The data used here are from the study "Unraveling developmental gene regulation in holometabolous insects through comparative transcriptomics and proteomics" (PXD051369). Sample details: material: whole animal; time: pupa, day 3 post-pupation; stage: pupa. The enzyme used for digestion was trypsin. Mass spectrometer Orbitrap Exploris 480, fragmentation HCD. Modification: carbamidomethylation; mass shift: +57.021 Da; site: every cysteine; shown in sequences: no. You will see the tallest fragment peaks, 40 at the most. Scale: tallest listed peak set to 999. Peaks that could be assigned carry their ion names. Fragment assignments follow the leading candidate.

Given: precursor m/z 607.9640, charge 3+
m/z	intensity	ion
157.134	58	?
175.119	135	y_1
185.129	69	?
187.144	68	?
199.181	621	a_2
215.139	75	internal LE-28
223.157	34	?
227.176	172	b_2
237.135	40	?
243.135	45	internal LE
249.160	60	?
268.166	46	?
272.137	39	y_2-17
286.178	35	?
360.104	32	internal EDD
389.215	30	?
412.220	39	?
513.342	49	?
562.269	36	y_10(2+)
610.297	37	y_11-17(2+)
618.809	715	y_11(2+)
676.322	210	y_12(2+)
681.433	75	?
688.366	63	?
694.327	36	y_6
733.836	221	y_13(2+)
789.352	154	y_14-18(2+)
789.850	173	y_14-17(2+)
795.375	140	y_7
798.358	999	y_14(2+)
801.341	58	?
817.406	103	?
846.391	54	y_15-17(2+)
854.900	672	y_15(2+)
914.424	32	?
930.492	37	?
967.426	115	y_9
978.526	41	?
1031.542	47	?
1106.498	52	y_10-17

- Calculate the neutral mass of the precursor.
  The neutral mass is 1820.870 Da, from (m/z − 1.00728) × 3.

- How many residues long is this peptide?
  Residue count: 16.

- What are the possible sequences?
  ILEDDIRGDTSGNFNR 0.99

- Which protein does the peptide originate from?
  Annexin (Anxb13, Q8WPH0), residues 303 to 318.